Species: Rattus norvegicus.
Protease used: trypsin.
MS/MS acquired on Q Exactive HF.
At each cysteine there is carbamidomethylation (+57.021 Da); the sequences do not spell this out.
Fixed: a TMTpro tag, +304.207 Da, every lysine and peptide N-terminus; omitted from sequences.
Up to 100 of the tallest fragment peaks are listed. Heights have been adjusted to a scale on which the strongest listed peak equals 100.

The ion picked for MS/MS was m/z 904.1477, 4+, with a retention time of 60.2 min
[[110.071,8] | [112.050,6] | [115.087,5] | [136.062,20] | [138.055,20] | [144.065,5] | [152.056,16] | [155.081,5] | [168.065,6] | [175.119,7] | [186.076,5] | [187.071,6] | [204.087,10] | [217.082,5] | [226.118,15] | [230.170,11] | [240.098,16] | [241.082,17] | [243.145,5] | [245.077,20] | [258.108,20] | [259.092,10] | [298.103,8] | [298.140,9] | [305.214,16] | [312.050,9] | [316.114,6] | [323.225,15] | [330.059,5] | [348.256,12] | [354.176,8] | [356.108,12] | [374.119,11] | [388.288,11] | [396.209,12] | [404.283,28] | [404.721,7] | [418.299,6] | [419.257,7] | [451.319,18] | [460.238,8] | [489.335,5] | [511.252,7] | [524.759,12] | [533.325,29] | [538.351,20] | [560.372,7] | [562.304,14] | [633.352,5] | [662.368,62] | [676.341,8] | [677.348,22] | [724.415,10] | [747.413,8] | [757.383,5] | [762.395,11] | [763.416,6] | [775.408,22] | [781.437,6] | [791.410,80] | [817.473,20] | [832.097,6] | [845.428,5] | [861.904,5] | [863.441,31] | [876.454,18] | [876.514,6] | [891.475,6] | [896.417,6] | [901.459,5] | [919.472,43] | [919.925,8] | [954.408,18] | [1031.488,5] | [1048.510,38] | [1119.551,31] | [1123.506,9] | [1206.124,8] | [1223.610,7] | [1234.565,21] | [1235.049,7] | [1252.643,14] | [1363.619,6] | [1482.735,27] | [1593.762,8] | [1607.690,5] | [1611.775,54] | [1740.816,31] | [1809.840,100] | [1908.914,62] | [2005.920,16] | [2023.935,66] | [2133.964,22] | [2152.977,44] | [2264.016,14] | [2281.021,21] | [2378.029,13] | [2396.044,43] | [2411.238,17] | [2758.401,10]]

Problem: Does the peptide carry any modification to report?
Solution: Yes, the peptide bears phosphorylation on S13.

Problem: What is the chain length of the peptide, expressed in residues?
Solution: Length: 25 residues.

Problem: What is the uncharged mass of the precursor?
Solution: 3612.562 Da, obtained as 4 × (m/z − 1.00728).

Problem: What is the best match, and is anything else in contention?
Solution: VEEEQEADEEDVS(+79.97)EEETENREGESK (0.98)

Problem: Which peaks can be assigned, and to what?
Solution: 187.071 int. AD, 217.082 int. ES, 240.098 int. EQ-H2O, 241.082 int. EE-H2O, 245.077 int. DE, 258.108 int. EQ, 259.092 int. EE, 298.103 int. EAD-H2O, 305.214 whole tag, 316.114 int. EAD, 356.108 int. DEE-H2O, 374.119 int. DEE, 404.283 b1, 451.319 y1, 533.325 b2, 538.351 y2, 562.304 y7(2+), 662.368 b3, 677.348 y9(2+), 724.415 y4, 763.416 a4, 791.410 b4, 861.904 y12-H2O(2+), 891.475 a5, 901.459 b5-H2O, 919.472 b5, 954.408 y13(2+), 1031.488 b6-NH3, 1048.510 b6, 1119.551 b7, 1234.565 b8, 1252.643 y8, 1363.619 b9, 1482.735 y10, 1593.762 y11-H2O, 1607.690 b11, 1611.775 y11, 1740.816 y12, 1809.840 y13-H3PO4, 1908.914 y14-H3PO4, 2023.935 y15-H3PO4, 2152.977 y16-H3PO4

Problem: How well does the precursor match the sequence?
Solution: +0.2 ppm, based on a calculated m/z of 904.1475.

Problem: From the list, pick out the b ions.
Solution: b1, b2, b3, b4, b5, b6, b7, b8, b9 and b11.

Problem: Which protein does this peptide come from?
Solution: Thioredoxin-related transmembrane protein 1 (Tmx1, A0A8I6A1Z5), residues 303 to 327.